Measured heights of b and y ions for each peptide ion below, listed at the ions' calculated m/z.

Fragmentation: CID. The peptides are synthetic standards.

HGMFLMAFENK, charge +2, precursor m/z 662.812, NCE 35
195.088 16 b2
261.156 28 y2
293.644 1 b5(2+)
326.128 21 b3
359.164 2 b6(2+)
370.176 3 y6(2+)
390.198 9 y3
394.683 2 b7(2+)
426.718 7 y7(2+)
468.217 4 b8(2+)
473.197 28 b4
500.252 7 y8(2+)
532.738 2 b9(2+)
537.267 33 y4
565.772 5 y9(2+)
586.281 41 b5
589.760 3 b10(2+)
594.283 5 y10(2+)
608.304 46 y5
717.321 50 b6
739.344 54 y6
788.358 55 b7
852.428 60 y7
935.427 48 b8
999.497 95 y8
1064.469 87 b9
1130.537 90 y9
1178.512 28 b10
1187.559 100 y10

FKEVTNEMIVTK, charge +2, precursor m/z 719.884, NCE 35
248.160 8 y2
276.171 21 b2
347.229 13 y3
360.190 1 b6(2+)
405.213 17 b3
460.313 8 y4
468.247 1 y8(2+)
490.231 1 b8(2+)
504.282 15 b4
517.781 1 y9(2+)
546.773 1 b9(2+)
591.353 14 y5
596.308 1 b10(2+)
605.329 7 b5
646.350 22 y11(2+)
646.831 22 b11(2+)
834.439 22 y7
848.415 6 b7
935.487 67 y8
979.455 7 b8
1034.555 47 y9
1092.539 18 b9
1163.598 100 y10
1191.608 20 b10
1292.656 9 b11

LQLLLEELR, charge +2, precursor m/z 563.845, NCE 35
175.119 1 y1
242.150 35 b2
288.203 6 y2
330.190 1 y5(2+)
355.234 26 b3
386.732 1 y6(2+)
417.246 9 y3
443.274 2 y7(2+)
468.318 16 b4
507.303 4 y8(2+)
546.288 42 y4
581.402 9 b5
659.372 45 y5
710.445 5 b6
772.456 49 y6
839.487 4 b7
885.540 100 y7
952.571 4 b8
1013.599 1 y8

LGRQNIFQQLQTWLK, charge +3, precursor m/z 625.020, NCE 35
228.140 1 b4(2+)
260.197 9 y2
274.166 1 y4(2+)
285.161 2 b5(2+)
338.195 3 y5(2+)
341.703 13 b6(2+)
415.238 26 b7(2+)
446.276 24 y3
455.272 4 b4
458.766 8 y7(2+)
479.267 57 b8(2+)
522.795 20 y8(2+)
543.296 90 b9(2+)
547.324 56 y4
569.315 14 b5
596.330 43 y9(2+)
599.838 100 b10(2+)
652.872 3 y10(2+)
663.867 47 b11(2+)
675.382 95 y5
682.399 56 b6
714.391 35 b12(2+)
773.922 1 y12(2+)
788.466 74 y6
807.431 27 b13(2+)
829.468 31 b7
851.973 1 y13(2+)
863.973 65 b14(2+)
880.484 10 y14(2+)
916.525 72 y7
957.526 13 b8
1044.584 39 y8
1085.585 5 b9
1191.652 12 y9
1198.669 2 b10
1304.736 1 y10